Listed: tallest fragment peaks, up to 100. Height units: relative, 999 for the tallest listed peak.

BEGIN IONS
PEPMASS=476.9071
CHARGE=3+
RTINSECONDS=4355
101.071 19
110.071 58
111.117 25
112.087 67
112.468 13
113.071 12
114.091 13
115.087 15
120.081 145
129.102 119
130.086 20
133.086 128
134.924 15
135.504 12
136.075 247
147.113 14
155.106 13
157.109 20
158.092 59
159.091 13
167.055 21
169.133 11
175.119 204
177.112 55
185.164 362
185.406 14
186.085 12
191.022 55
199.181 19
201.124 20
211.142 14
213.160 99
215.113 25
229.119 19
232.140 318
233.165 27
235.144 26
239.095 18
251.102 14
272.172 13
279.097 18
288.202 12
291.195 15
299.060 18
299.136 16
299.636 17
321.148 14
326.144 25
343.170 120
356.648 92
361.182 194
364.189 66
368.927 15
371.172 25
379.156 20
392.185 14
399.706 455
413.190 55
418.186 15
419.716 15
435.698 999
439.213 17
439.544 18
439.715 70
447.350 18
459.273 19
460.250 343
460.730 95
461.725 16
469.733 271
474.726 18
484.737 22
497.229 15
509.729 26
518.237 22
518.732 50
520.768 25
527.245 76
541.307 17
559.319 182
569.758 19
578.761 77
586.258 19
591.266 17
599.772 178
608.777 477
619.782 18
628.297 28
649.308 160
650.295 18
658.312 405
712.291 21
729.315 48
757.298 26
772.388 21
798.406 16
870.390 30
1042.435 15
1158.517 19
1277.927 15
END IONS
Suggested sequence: IVYDLIDVVEGR plus a calcium ion in place of two protons (+37.947 Da), site not determined
Conf.: 90%
Neutral mass: 1427.699 Da
Fragment assignments: y1 = 175.119, y2 = 232.140, y3 = 361.182, y4 = 460.250, y5 = 559.319, y6 = 712.291, y6++ = 356.648, y7++ = 413.190, y8++ = 469.733, y9++ = 527.245, y10++ = 608.777, y11++ = 658.312, y11+++ = 439.213, b2 = 213.160, b7 = 870.390, y1-H2O = 157.109, y1-NH3 = 158.092, y2-NH3 = 215.113, y3-H2O = 343.170, y5-H2O = 541.307, y8-H2O++ = 460.730, y9-H2O++ = 518.237, y9-NH3++ = 518.732, y10-H2O++ = 599.772, y11-H2O++ = 649.308, a2 = 185.164, internal DL-CO = 201.124, internal DL = 229.119, internal YD-CO = 251.102, internal YD = 279.097, R-NH3 immonium = 112.087, Y immonium = 136.075, y11+++ M+1 = 439.544

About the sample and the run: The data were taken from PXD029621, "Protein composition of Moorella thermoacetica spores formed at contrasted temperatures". Origin (species): Moorella thermoacetica ATCC 39073. Sample conditions: strain: ATCC 39073; material: spores; treatment: sporulation at 55 °C; medium: meat liver agar; extract: total spore protein extract. Peptides were generated by digestion with trypsin. Instrument and fragmentation method: Exactive Plus, HCD.